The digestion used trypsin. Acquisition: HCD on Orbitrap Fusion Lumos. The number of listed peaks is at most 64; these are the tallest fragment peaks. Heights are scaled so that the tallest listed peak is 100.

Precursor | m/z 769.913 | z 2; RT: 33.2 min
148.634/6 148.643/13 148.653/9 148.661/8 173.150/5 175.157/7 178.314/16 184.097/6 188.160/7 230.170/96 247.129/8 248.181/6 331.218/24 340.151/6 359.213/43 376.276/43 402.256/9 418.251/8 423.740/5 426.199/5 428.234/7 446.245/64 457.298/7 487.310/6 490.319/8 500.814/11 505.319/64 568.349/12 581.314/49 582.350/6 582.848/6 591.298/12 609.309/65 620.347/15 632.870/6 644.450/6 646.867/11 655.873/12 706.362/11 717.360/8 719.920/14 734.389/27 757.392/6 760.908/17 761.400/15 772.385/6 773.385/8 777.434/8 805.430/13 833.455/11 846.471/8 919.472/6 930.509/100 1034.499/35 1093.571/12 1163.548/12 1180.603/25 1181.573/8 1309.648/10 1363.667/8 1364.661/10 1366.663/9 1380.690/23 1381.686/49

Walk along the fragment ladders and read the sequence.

The precursor sits at m/z 769.913 with charge 2+, so the neutral mass is 1537.811 Da.

Starting from water plus a proton (19.018), the y series reads from the C-terminus:
y1 376.276: +357.258 = K(+229.16)
y2 505.319: +129.043 = E
y3 620.347: +115.028 = D
y4 734.389: +114.042 = N
y5 833.455: +99.066 = V
y6 930.509: +97.054 = P
y7 1093.571: +163.062 = Y
y8 1180.603: +87.032 = S
Delta (MH+ - last y): 358.22 = E with the terminal +229.16

Here is the b series, read from the N-terminus and starting from a proton (1.007):
b1 359.213: +358.206 = E with the terminal +229.16
b2 446.245: +87.032 = S
b3 609.309: +163.064 = Y
b4 706.362: +97.053 = P
b5 805.430: +99.068 = V
b6 919.472: +114.042 = N
b7 1034.499: +115.027 = D
b8 1163.548: +129.049 = E
Remainder from the last b ion to MH+ minus water: 357.26 = K(+229.16)

The matched peptide reads (tmt)-ESYPVNDEK(tmt) and has a calculated mass of 1537.803 Da.

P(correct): 0.99
Fragment ions:
  230.17 intact tag
  331.22 a(1)
  359.21 b(1)
  376.28 y(1)
  418.25 a(2)
  426.20 int(PVND)
  428.23 b(2)-H2O
  446.25 b(2)
  487.31 y(2)-H2O
  505.32 y(2)
  581.31 a(3)
  591.30 b(3)-H2O
  609.31 b(3)
  620.35 y(3)
  706.36 b(4)
  717.36 y(4)-NH3
  734.39 y(4)
  760.91 parent-H2O^2+
  761.40 parent-NH3^2+
  777.43 a(5)
  805.43 b(5)
  833.46 y(5)
  919.47 b(6)
  930.51 y(6)
  1034.50 b(7)
  1093.57 y(7)
  1163.55 b(8)
  1180.60 y(8)